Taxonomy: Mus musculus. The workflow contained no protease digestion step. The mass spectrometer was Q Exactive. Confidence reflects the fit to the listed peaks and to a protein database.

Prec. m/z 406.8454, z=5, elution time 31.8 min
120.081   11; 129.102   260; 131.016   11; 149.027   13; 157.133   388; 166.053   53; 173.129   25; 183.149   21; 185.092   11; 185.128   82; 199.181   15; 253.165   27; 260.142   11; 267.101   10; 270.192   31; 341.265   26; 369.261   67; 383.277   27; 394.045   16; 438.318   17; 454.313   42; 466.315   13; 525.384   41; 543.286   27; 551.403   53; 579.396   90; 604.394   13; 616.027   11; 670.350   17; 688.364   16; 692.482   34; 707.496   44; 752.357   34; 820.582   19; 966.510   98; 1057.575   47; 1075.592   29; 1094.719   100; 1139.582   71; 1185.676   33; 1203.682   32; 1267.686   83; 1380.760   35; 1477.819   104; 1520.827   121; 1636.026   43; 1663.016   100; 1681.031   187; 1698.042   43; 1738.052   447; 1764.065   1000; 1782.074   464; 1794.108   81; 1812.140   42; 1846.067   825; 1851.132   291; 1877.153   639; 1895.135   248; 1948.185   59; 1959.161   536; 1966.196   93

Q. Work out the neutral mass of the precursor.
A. Subtract 1.00728 from the m/z and multiply the result by 5: 2029.191 Da.

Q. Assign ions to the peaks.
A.
166.053: y1
267.101: y2
752.357: y6
1139.582: y9
1267.686: y10
1380.760: y11
1477.819: y12
1846.067: y15
616.027: y15(3+)
1959.161: y16
185.128: b2
454.313: b4
688.364: y6-CH4SO
1075.592: y9-CH4SO
1203.682: y10-CH4SO
1782.074: y15-CH4SO
157.133: a2
394.045: precursor-CH4SO(5+)
369.261: IRV internal
383.277: LIR internal
466.315: IRVP internal

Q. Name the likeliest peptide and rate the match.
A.
- ALIRVPLKKMKSIRETM[+15.9949] (99%)

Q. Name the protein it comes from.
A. Gastricsin (Pgc, Q9D7R7), residues 17 to 33.

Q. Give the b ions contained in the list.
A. b2 and b4.

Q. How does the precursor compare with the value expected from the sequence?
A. Using the theoretical m/z of 406.8454, one obtains an error of +0.1 ppm.

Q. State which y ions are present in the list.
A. y1, y2, y6, y9, y10, y11, y12, y15 and y16.